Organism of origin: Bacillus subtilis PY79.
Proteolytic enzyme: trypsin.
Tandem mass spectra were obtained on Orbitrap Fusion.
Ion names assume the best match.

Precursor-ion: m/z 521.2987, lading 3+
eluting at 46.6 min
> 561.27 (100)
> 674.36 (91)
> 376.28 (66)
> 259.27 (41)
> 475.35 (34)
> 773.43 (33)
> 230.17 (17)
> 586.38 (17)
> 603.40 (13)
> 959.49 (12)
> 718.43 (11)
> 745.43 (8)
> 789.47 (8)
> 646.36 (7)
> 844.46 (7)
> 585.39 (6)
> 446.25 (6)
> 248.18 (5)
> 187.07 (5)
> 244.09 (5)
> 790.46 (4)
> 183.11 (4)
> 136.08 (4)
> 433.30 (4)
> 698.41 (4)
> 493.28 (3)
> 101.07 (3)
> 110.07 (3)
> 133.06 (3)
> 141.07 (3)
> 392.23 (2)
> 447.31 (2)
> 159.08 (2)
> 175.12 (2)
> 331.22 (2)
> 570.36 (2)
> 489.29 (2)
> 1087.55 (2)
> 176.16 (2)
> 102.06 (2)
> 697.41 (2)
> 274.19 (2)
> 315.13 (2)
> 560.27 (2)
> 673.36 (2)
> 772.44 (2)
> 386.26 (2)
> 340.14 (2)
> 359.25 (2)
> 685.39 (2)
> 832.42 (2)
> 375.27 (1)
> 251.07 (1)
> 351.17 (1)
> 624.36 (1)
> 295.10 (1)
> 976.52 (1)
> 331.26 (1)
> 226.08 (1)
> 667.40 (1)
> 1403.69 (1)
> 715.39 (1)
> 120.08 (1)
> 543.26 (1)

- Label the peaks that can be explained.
  376.28: y1 +K(+229.16), 475.35: y2 +V, 603.40: y3 +Q, 718.43: y4 +D, 789.47: y5 +A, 331.22: b1 +(+229.16)-T, 446.25: b2 +N(+0.98), 561.27: b3 +D, 674.36: b4 +L, 773.43: b5 +V, 844.46: b6 +A, 959.49: b7 +D, 1087.55: b8 +Q, 359.25: y1-NH3, 585.39: y3-H2O, 586.38: y3-NH3, 772.44: y5-NH3, 543.26: b3-H2O, 646.36: a4, 745.43: a5, 159.08: int AD-CO, 187.07: int AD, 244.09: int DQ, 315.13: int ADQ, 101.07: imm Q, 230.17: whole tag

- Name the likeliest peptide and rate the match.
  (+229.16)-TN(+0.98)DLVADQVK(+229.16)
Est. probability: 0.99

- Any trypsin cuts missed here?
  There are none.

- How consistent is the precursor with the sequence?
  Calculation gives m/z 521.2994, hence an error of -1.4 ppm.

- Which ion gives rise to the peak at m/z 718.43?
  The peak at m/z 718.43 is y4: the last 4 residues (DQVK), charge 1+.